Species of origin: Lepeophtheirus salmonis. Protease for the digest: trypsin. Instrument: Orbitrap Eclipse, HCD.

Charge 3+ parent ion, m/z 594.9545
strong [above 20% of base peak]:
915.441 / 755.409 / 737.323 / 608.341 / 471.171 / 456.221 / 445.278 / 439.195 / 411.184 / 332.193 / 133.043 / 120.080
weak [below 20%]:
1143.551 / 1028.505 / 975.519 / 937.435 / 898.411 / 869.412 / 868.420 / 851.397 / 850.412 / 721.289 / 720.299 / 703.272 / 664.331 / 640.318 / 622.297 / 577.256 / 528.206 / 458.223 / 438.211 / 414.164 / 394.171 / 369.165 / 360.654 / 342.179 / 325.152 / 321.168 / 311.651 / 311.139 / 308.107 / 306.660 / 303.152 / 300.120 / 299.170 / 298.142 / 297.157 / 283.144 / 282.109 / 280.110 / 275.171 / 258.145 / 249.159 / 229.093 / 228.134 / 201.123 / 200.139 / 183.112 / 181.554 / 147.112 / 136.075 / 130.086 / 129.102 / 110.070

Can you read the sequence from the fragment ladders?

With a charge of 3+, the precursor at m/z 594.9545 amounts to 1781.842 Da as a neutral molecule.

y ions in order from the C-terminus, measured from water plus a proton (19.018):
y1 147.112: +128.094 = K
y2 275.171: +128.059 = Q
y3 332.193: +57.022 = G
y4 445.278: +113.085 = L/I
y5 608.341: +163.063 = Y
y6 755.409: +147.068 = F
y7 915.441: +160.032 = C(+57.02)
y9 1143.551: +228.110 = tentatively D + L/I, or E + V, or M + P, order unknown
From the final y ion to the whole peptide (MH+): 639.30 = residues not identified by this step

b series, reading in from the N-terminus, initial value a proton (1.007):
b2 228.134: +227.127 = tentatively A + R, or L/I + N, or Q + V, order unknown
b3 342.179: +114.045 = N
b4 456.221: +114.042 = N
b 868.420: +412.199 = residues not identified by this step

The complement of y 1143.551 lies 184.08 from b 456.221: tentatively P + S, order unknown

So far the sequence reads <gap 227.127>NN<gap 184.08><gap 228.110>C(+57.02)FYLGQK, with masses in place of the unread parts. Mass does not tell L from I, so L stands for either.

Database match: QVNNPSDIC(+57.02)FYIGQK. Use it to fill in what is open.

Gap 227.127 -> QV (227.127)
Gap 184.08 -> PS (184.085)
Gap 228.110 -> DI (228.111)
Its calculated mass is 1781.841 Da, and the precursor gives 1781.842.

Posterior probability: 99%
Annotation: 120.080 (imm. F), 129.102 (y1-H2O), 130.086 (y1-NH3), 133.043 (imm. C(cam)), 136.075 (imm. Y), 147.112 (y1), 200.139 (a2), 228.134 (b2), 229.093 (int. NN), 258.145 (y2-NH3), 275.171 (y2), 280.110 (int. C(+57.02)F-CO), 282.109 (int. PSD-H2O), 283.144 (int. FY-CO), 299.170 (int. IGQ), 300.120 (int. PSD), 308.107 (int. C(+57.02)F), 311.139 (int. FY), 325.152 (b3-NH3), 332.193 (y3), 342.179 (b3), 414.164 (int. NPSD), 438.211 (b4-H2O), 439.195 (b4-NH3), 445.278 (y4), 456.221 (b4), 458.223 (y7^2), 471.171 (int. C(+57.02)FY), 608.341 (y5), 622.297 (b6-H2O), 720.299 (int. PSDIC(+57.02)F), 737.323 (b7-H2O), 755.409 (y6), 850.412 (b8-H2O), 851.397 (b8-NH3), 868.420 (b8), 898.411 (y7-NH3), 915.441 (y7), 1143.551 (y9)